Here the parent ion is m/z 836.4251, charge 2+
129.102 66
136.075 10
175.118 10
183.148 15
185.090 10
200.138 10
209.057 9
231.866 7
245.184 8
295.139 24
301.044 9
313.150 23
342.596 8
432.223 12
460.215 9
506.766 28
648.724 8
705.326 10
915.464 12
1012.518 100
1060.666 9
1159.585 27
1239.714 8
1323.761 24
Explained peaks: 175.118 [y1] | 185.090 [internal-SP] | 295.139 [internal-PSQ-H2O] | 313.150 [internal-PSQ] | 460.215 [internal-PSQF] | 506.766 [y8++] | 705.326 [y5] | 915.464 [y7] | 1012.518 [y8] | 1159.585 [y9]
Candidates:
- LSPSQFPPLC[+57.0215]QEIR (confidence 90%)
PTMs: carbamidomethylation on C10; Elemental formula: C74H118N20O22S; Theoretical neutral mass: 1670.8450 Da; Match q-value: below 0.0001; Organism: Nitrospira moscoviensis; Residues whose order the peaks leave open: L1-Q5, P8-L9, C10-I13

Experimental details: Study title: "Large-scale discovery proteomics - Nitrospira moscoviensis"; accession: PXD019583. The origin of the sample is Nitrospira moscoviensis. Experimental condition: run type: fraction series; strain: M-1; genome: NZ_CP011801.1; material: cells; medium: NOB mineral salts medium with nitrite; setting: membrane bioreactor, steady state; extract: soluble protein fraction, high pH reversed-phase fractionated; fraction: high pH fraction 8. The digest was prepared with trypsin. Acquisition instrument: Q Exactive.